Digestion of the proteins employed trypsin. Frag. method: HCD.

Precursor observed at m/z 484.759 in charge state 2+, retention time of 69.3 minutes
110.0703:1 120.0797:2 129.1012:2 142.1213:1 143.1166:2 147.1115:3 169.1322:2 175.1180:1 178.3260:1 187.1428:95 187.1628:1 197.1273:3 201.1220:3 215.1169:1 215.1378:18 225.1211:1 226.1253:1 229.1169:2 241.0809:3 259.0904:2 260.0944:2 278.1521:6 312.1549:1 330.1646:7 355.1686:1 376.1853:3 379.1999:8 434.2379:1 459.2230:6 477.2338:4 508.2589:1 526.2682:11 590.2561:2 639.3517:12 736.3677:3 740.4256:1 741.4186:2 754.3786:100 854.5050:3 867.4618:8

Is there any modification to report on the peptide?
None to report.

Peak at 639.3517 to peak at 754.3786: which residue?
The step is 115.0269; aspartate (D) has residue mass 115.0269 and matches it.

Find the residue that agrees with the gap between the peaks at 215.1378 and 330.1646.
Subtraction gives 115.0268, which matches the residue mass of aspartate (D) (115.0269).

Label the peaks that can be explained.
147.1115 y1+ +K
278.1521 y2+ +M
379.1999 y3+ +T
526.2682 y4+ +F
639.3517 y5+ +I
754.3786 y6+ +D
867.4618 y7+ +L
434.2379 y7++
215.1378 b2+ +TL
330.1646 b3+ +D
129.1012 y1-H2O+
508.2589 y4-H2O+
736.3677 y6-H2O+
197.1273 b2-H2O+
312.1549 b3-H2O+
187.1428 a2+
201.1220 int LD-CO
229.1169 int LD
376.1853 int DIF
477.2338 int DIFT
120.0797 imm(F)

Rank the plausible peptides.
TLDIFTMK (confident, 99%)

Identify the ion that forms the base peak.
The peak at m/z 754.3786 is the ion y6+, which here means the last 6 residues (DIFTMK), charge 1+.